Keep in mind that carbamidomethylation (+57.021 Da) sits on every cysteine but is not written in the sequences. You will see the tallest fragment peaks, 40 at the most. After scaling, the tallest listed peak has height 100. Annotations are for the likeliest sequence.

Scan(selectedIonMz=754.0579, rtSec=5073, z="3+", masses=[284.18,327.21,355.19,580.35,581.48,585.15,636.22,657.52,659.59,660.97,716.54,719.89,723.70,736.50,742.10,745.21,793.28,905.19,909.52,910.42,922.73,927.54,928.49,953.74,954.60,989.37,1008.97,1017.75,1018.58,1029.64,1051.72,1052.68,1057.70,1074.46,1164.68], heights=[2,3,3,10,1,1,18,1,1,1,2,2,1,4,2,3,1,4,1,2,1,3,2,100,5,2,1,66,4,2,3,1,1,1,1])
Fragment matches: 905.19 = y(17)²⁺ | 636.22 = y(18)³⁺ | 1017.75 = y(20)²⁺ | 716.54 = y(21)³⁺ | 1029.64 = b(21)-H2O²⁺ | 327.21 = a(4) | 953.74 = y(18)²⁺ or b(19)²⁺
Sequences that fit:
  LIGAPPGYIGHDEGGQLTEAVR[Label:13C(6)15N(4)], fairly high
PTMs: a heavy SILAC label on R22 | Calculated monoisotopic mass: 2259.1523 Da | Backbone bonds with an ion: 4 of 21 | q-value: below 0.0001 | Protein match: Chaperone protein ClpB (clpB, Q99VB5) | Protein positions: 650-671 | Taxon: Staphylococcus aureus | Observed mass: 2259.152 Da

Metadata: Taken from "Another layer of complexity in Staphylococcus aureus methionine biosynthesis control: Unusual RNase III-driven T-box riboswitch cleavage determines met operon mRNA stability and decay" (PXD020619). Organism of origin: Staphylococcus aureus subsp. aureus str. Newman. The protease here was trypsin. These are CID spectra. Fragment masses are of low resolution, good to about 0.5 m/z.